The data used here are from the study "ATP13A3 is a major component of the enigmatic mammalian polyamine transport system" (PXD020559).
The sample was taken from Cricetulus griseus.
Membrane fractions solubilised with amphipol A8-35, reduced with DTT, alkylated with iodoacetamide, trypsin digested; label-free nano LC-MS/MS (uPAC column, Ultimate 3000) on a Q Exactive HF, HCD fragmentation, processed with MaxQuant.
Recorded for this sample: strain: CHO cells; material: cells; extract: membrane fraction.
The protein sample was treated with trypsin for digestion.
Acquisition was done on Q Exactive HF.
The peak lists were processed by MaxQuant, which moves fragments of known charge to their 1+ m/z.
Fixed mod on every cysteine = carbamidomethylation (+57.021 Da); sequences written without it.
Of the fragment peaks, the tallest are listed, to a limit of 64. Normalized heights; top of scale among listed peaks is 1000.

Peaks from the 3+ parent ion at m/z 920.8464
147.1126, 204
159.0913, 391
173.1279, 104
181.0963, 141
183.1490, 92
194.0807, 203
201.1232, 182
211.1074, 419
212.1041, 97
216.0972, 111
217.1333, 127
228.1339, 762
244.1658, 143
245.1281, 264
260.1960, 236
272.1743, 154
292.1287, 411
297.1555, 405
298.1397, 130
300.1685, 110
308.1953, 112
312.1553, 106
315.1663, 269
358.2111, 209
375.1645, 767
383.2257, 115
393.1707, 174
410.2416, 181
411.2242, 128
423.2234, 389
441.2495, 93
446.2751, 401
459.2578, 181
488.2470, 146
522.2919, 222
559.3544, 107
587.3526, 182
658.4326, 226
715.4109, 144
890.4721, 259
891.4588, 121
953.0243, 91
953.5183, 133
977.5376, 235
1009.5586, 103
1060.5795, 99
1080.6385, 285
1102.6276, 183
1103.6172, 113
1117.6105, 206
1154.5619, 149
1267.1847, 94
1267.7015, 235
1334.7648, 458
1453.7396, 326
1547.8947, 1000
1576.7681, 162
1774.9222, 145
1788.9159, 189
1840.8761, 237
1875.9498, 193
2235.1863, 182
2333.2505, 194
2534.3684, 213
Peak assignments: 147.1126 is y1 | 260.1960 is y2 | 446.2751 is y3 | 559.3544 is y4 | 658.4326 is y5 | 1080.6385 is y9 | 1547.8947 is y13 | 953.0243 is y16^2 | 1009.5586 is y17^2 | 1117.6105 is y19^2 | 2333.2505 is y20 | 1267.1847 is y22^2 | 228.1339 is b2 | 315.1663 is b3 | 1774.9222 is y15-17 | 211.1074 is b2-17 | 297.1555 is b3-18 | 298.1397 is b3-17 | 410.2416 is b4-18 | 411.2242 is b4-17 | 173.1279 is SL-28 internal | 201.1232 is SL internal | 216.0972 is QS internal | 272.1743 is LW-28 internal | 300.1685 is LW internal | 308.1953 is PPI internal | 423.2234 is PPID internal | 522.2919 is PPIDV internal | 159.0913 is immonium W | 953.5183 is y16^2 isotope
Suggested sequence: VQSLVDTILEDPDRVPPIDVLWIK 0.99
Modifications: none; Chemical formula: C127H206N30O38; Monoisotopic mass: 2759.5109 Da; Bond coverage: 13 of 23; Protein match: Sulfiredoxin-1 (Srxn1, G3I8Z5); Organism: Cricetulus griseus; Residues the ladder does not order: V1-Q2, D6-T7, L9-D11, P12-V15, P16-D19